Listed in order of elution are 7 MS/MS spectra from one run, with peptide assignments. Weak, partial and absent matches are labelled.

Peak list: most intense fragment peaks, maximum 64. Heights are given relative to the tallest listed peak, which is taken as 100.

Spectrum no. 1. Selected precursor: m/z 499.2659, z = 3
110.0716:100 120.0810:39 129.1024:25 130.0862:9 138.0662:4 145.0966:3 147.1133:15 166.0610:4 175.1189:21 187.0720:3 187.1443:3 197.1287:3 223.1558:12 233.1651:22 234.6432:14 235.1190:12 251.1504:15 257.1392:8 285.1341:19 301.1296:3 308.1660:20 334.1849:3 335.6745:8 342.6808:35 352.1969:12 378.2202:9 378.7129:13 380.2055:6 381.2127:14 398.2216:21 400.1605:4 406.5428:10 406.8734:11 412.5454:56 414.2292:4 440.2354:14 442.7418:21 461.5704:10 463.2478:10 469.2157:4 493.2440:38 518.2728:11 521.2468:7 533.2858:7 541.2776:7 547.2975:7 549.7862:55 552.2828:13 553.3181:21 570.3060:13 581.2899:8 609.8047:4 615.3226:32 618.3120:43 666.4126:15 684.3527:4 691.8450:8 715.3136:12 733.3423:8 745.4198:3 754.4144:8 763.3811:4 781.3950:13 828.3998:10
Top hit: LFHTAPNVPHYAK at M+1 [favoured]; else LFHTAPN[Deamidated]VPHYAK [outside chance]
Deamidation and a 13C precursor both add about 1 Da.
Peak identities (best match): 110.0716 -> imm(H), 120.0810 -> imm(F), 129.1024 -> y1-H2O, 130.0862 -> y1-NH3, 147.1133 -> y1, 233.1651 -> a2, 308.1660 -> y5++, 334.1849 -> b6++, 380.2055 -> b3-H2O, 381.2127 -> y3, 398.2216 -> b3, 463.2478 -> y8++, 518.2728 -> y4, 552.2828 -> b5-H2O, 570.3060 -> b5, 615.3226 -> y5, 763.3811 -> b7-H2O, 781.3950 -> b7

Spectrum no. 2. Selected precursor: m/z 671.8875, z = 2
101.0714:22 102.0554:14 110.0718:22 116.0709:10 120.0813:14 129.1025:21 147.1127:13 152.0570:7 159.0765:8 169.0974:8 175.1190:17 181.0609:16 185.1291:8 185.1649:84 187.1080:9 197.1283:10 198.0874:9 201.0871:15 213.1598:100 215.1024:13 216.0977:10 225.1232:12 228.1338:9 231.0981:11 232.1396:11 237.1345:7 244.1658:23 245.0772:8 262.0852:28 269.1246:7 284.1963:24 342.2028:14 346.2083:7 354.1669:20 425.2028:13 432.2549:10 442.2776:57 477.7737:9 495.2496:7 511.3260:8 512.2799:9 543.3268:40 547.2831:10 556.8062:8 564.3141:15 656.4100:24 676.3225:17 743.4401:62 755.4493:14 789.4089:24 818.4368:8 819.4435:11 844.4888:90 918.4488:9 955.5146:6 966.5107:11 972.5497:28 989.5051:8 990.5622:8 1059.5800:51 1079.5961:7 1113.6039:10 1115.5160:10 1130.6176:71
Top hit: VLASQTSLTPLGR [secure]
Peak identities: 101.0714 -> imm(Q), 159.0765 -> internal AS, 175.1190 -> y1, 185.1291 -> internal LA, 185.1649 -> a2, 198.0874 -> internal SQ-H2O, 213.1598 -> b2, 216.0977 -> internal SQ, 232.1396 -> y2, 284.1963 -> b3, 442.2776 -> y4, 477.7737 -> y9-H2O++, 543.3268 -> y5, 556.8062 -> y11-H2O++, 656.4100 -> y6, 743.4401 -> y7, 844.4888 -> y8, 955.5146 -> y9-NH3, 972.5497 -> y9, 1059.5800 -> y10, 1130.6176 -> y11

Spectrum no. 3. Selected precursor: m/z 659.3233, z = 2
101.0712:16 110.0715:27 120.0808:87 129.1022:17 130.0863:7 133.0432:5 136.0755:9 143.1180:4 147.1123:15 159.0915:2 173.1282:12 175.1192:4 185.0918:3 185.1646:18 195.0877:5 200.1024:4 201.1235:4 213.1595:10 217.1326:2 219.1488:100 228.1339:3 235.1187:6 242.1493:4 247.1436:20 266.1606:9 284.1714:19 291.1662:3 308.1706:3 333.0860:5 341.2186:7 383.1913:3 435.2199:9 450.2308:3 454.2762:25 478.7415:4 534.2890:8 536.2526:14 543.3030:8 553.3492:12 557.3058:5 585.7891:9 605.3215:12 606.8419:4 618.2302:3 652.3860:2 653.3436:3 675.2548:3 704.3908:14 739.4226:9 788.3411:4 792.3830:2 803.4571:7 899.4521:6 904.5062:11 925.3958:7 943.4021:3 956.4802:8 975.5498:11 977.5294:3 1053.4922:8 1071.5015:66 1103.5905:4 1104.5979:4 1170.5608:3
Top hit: FVN[Deamidated]GC[Carbamidomethyl]WVGIHK [secure]
Peak identities: 110.0715 -> imm(H), 120.0808 -> imm(F), 129.1022 -> y1-H2O, 130.0863 -> y1-NH3, 133.0432 -> imm(C(cam)), 147.1123 -> y1, 159.0915 -> imm(W), 219.1488 -> a2, 247.1436 -> b2, 266.1606 -> y2-H2O, 284.1714 -> y2, 308.1706 -> internal GIH, 333.0860 -> internal N[Deamidated]GC[Carbamidomethyl], 450.2308 -> y7++, 454.2762 -> y4, 478.7415 -> y8++, 536.2526 -> y9++, 553.3492 -> y5, 585.7891 -> y10++, 739.4226 -> y6, 899.4521 -> y7, 956.4802 -> y8, 1071.5015 -> y9, 1170.5608 -> y10

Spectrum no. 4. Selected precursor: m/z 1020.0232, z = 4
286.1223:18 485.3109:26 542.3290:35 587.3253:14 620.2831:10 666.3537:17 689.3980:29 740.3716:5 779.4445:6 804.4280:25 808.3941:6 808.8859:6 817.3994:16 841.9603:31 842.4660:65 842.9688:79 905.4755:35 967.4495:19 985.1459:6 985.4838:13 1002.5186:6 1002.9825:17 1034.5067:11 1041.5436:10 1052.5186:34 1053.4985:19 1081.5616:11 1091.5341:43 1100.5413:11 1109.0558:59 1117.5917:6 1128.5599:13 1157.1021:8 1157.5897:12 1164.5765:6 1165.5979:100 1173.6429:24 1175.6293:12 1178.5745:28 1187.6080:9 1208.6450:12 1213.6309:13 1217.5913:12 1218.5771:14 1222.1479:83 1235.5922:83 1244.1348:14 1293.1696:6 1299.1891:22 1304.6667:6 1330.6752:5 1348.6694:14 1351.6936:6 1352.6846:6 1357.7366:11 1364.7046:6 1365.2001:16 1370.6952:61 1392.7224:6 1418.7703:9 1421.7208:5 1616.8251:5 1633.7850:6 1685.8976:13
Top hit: VAVNGVQLHYQQTGEGDHAVLLLPGMLGSGETDFGPQLK at M+1 [probable]
Peak identities: 286.1223 -> internal PGM, 485.3109 -> y4, 542.3290 -> y5, 689.3980 -> y6, 740.3716 -> y14++, 804.4280 -> y7, 808.3941 -> y16-H2O++, 808.8859 -> y16-NH3++, 817.3994 -> y16++, 905.4755 -> y8, 967.4495 -> b18++, 1002.9825 -> b19++, 1034.5067 -> y9, 1052.5186 -> b20++, 1081.5616 -> b10, 1091.5341 -> y10, 1100.5413 -> b21-NH3++, 1109.0558 -> b21++, 1157.1021 -> b22-NH3++, 1165.5979 -> b22++, 1178.5745 -> y11, 1213.6309 -> b23-NH3++, 1217.5913 -> y12-H2O, 1218.5771 -> y12-NH3, 1222.1479 -> b23++, 1235.5922 -> y12, 1299.1891 -> b25++, 1330.6752 -> y13-H2O, 1348.6694 -> y13, 1364.7046 -> b26++, 1365.2001 -> b26++ M+1, 1421.7208 -> b13-NH3, 1633.7850 -> y16

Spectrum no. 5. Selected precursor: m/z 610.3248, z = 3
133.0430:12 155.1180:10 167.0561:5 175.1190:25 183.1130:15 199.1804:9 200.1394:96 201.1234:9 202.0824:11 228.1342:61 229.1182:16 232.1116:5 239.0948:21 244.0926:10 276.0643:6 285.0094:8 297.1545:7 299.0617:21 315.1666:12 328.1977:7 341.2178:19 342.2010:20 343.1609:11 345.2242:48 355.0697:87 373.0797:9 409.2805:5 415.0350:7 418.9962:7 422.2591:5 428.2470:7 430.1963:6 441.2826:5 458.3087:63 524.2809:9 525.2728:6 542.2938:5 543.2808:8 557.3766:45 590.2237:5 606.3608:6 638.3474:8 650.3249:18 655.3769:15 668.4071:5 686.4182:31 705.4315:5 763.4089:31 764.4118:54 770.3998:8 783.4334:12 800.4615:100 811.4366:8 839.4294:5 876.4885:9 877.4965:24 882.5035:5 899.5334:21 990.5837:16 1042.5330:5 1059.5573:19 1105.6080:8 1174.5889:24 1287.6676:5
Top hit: NIISNLDC[Carbamidomethyl]VNEVIGIR [secure]
Peak identities: 133.0430 -> imm(C(cam)), 175.1190 -> y1, 183.1130 -> internal IS-H2O, 200.1394 -> a2, 201.1234 -> internal IS, 202.0824 -> internal SN, 228.1342 -> b2, 229.1182 -> internal LD, 244.0926 -> internal NE, 276.0643 -> internal DC[Carbamidomethyl], 297.1545 -> internal ISN-H2O, 315.1666 -> internal ISN, 328.1977 -> y3-NH3, 341.2178 -> b3, 342.2010 -> internal EVI, 343.1609 -> internal NLD, 345.2242 -> y3, 428.2470 -> b4, 430.1963 -> internal SNLD, 441.2826 -> y4-NH3, 458.3087 -> y4, 524.2809 -> b5-H2O, 542.2938 -> b5, 557.3766 -> y5, 638.3474 -> b6-NH3, 655.3769 -> b6, 668.4071 -> y6-H2O, 686.4182 -> y6, 770.3998 -> b7, 783.4334 -> y7-NH3, 800.4615 -> y7, 882.5035 -> y8-NH3, 899.5334 -> y8, 1042.5330 -> y9-NH3, 1059.5573 -> y9, 1174.5889 -> y10, 1287.6676 -> y11

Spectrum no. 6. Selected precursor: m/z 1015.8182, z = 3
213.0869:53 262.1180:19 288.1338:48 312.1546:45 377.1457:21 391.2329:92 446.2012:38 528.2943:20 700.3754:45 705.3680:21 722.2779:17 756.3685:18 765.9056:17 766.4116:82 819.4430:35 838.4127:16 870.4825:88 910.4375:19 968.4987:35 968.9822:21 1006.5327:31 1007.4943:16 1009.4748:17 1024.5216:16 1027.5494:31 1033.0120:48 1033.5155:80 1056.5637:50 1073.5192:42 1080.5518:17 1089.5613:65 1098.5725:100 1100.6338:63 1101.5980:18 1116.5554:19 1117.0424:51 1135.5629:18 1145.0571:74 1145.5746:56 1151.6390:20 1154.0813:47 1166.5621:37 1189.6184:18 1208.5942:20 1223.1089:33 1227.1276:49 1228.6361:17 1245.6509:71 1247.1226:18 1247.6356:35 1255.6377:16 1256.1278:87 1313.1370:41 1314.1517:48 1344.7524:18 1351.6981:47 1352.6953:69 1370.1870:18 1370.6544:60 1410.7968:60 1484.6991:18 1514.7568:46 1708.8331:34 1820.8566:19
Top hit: GTFN[Deamidated]DGFQIEVQGHTDELWGLATHPFK [favoured]; else GTFNDGFQ[Deamidated]IEVQGHTDELWGLATHPFK [outside chance]
Same sequence; the site is what is uncertain.
Peak identities (best match): 288.1338 -> b3-H2O, 391.2329 -> y3, 528.2943 -> y4, 700.3754 -> y6, 722.2779 -> b7-H2O, 870.4825 -> y8, 910.4375 -> y16-NH3++, 968.4987 -> y17++, 1033.0120 -> y18++, 1033.5155 -> y18++ M+1, 1056.5637 -> y9, 1080.5518 -> y19-H2O++, 1089.5613 -> y19++, 1145.0571 -> y20-NH3++, 1151.6390 -> y10-H2O, 1227.1276 -> y21++, 1247.1226 -> y22-NH3++, 1255.6377 -> y22++, 1313.1370 -> y23++, 1370.6544 -> y24++, 1514.7568 -> y13, 1708.8331 -> y15

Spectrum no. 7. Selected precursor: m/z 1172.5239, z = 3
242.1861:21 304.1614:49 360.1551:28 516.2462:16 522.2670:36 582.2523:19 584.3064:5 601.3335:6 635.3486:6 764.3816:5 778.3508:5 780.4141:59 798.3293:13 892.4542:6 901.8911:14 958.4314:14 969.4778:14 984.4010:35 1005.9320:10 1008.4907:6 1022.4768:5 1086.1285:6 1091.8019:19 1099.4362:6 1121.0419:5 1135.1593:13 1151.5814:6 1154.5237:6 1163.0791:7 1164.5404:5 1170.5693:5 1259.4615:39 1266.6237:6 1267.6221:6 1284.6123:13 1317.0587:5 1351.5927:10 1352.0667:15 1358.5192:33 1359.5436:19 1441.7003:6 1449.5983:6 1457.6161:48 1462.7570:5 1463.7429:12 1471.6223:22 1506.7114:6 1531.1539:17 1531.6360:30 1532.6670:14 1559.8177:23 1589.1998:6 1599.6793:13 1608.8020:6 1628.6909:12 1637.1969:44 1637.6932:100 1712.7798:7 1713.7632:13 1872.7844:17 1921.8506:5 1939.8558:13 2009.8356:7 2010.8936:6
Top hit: LKPDFPDAYC[Carbamidomethyl]NLAHC[Carbamidomethyl]LQIVC[Carbamidomethyl]DWTDYDER at M+1 [probable]
Peak identities: 242.1861 -> b2, 304.1614 -> y2, 360.1551 -> internal PDF, 582.2523 -> y4, 584.3064 -> b5-NH3, 601.3335 -> b5, 798.3293 -> y6, 901.8911 -> b15++, 958.4314 -> b16++, 984.4010 -> y7, 1022.4768 -> b17++, 1091.8019 -> y26+++, 1099.4362 -> y8, 1154.5237 -> y18++, 1259.4615 -> y9, 1351.5927 -> y21++, 1358.5192 -> y10, 1457.6161 -> y23++, 1471.6223 -> y11, 1531.1539 -> y24++, 1599.6793 -> y12, 1628.6909 -> y26-NH3++, 1637.1969 -> y26++, 1637.6932 -> y26++ M+1, 1712.7798 -> y13, 1872.7844 -> y14, 2009.8356 -> y15

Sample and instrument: Sampled organism(s): Homo sapiens. Sample details: run type: fraction series; strain: Hep3B; material: cells; health: hepatocellular carcinoma; method: Q Exactive, data-dependent LC-MS/MS; fraction: fraction 13. Fragmentation technique: HCD.